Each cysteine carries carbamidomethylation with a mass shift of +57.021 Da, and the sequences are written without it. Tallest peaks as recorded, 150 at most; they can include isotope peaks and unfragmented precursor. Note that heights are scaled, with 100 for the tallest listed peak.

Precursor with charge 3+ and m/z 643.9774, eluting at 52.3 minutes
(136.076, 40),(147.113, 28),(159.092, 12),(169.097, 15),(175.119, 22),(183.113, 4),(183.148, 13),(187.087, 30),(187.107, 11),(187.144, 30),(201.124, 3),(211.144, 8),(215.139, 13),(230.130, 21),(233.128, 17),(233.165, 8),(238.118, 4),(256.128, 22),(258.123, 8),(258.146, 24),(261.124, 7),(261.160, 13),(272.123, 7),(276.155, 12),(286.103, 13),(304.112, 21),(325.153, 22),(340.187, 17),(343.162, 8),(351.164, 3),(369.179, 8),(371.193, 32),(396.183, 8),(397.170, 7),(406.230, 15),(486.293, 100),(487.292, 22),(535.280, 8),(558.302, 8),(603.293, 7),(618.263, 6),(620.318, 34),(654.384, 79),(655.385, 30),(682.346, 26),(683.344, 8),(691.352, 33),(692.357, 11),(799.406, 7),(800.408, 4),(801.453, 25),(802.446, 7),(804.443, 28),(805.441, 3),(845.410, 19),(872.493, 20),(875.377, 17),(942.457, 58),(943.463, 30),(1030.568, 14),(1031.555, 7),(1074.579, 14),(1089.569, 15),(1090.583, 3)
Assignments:
y1 +K: 147.113
y4 +TSA: 406.230
y5 +E: 535.280
y6 +F: 682.346
y7 +Y: 845.410
y8 +P: 942.457
b2 +AW: 258.123
b8: 875.377
y2-NH3: 201.124
a2: 230.130
Imm-Y: 136.076
Imm-W: 159.092
y6 isotope: 683.344
y8 isotope: 943.463
Proposed peptides:
#1 AWCASKGNIPYFETSAK (0.99)
Modifications: only the fixed ones
Elemental formula: C87H128N22O26S
Theoretical neutral mass: 1928.9091 Da
Precursor error: +0.7 ppm
Observed mass: 1928.910 Da
Residues the ladder does not order: A1-W2, C3-N8, T14-A16

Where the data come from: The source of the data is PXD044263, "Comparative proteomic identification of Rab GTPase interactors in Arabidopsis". Derived from Arabidopsis thaliana. The protease used was trypsin. The spectra were recorded on Q Exactive.